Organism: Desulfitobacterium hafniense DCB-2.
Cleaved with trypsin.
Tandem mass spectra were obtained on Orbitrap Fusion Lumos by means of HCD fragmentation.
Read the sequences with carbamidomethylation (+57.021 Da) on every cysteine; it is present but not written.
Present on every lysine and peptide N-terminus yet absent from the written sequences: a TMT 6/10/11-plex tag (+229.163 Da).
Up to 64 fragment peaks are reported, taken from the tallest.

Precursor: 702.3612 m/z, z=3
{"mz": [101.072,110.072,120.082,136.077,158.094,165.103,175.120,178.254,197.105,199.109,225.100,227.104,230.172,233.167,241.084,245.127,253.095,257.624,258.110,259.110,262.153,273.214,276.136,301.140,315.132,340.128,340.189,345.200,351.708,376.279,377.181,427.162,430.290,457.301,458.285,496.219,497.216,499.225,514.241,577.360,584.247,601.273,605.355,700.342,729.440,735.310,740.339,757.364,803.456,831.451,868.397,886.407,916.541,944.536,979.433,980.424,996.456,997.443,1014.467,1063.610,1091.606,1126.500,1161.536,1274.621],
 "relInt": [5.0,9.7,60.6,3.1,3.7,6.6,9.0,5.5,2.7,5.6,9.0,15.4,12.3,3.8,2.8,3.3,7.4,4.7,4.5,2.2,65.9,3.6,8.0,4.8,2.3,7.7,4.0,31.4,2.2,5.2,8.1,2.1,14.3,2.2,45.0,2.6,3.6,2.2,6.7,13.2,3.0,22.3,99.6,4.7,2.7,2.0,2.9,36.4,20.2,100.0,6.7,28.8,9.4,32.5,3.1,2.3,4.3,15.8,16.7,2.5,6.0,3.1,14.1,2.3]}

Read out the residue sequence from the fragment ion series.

Precursor neutral mass is 2104.062 Da (m/z 702.3612, charge state 3+).

y ladder, read from the C-terminal end, beginning with water plus a proton (19.018):
y1 175.120: +156.102 = R
y2 262.153: +87.033 = S
y3 377.181: +115.028 = D
y4 514.241: +137.060 = H
y5 601.273: +87.032 = S
y6 700.342: +99.069 = V
y7 757.364: +57.022 = G
y8 886.407: +129.043 = E
y9 1014.467: +128.060 = Q
y10 1161.536: +147.069 = F
y11 1274.621: +113.085 = L/I
Delta (MH+ - last y): 830.45 = residues not identified by this step

Start at 1.007 (a proton) and follow the b series from the N-terminus:
b1 345.200: +344.193 = D with the terminal +229.16
b2 458.285: +113.085 = L/I
b3 605.355: +147.070 = F
b5 831.451: +226.096 = a gap that fits E + P (order open)
b6 944.536: +113.085 = L/I
b7 1091.606: +147.070 = F

Partial sequence: DLF[226.096 Da]LFQEGVSHDSR. Any L could be I.

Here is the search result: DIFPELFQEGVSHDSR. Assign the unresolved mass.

226.096 Da is PE, whose residues add up to 226.095.
Peptide mass: 2104.043 Da (calculated).

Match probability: 99%
Peaks accounted for: y1 175.120, y2 262.153, y3 377.181, y4 514.241, y4++ 257.624, y5 601.273, y5++ 301.140, y6 700.342, y7 757.364, y8 886.407, y9 1014.467, y10 1161.536, y11 1274.621, b1 345.200, b2 458.285, b3 605.355, b5 831.451, b6 944.536, b7 1091.606, y1-NH3 158.094, y2-NH3 245.127, y4-NH3 497.216, y5-NH3 584.247, y7-NH3 740.339, y8-H2O 868.397, y9-H2O 996.456, y9-NH3 997.443, y9-NH3++ 499.225, a2 430.290, a3 577.360, a5 803.456, a6 916.541, a7 1063.610, int SH-CO 197.105, int PE-CO 199.109, int SH 225.100, int PE 227.104, int HD 253.095, int QE 258.110, int FQ 276.136, int QEG 315.132, int SHD 340.128, int PEL 340.189, int SHDS 427.162, immonium Q 101.072, immonium H 110.072, immonium F 120.082, intact tag 230.172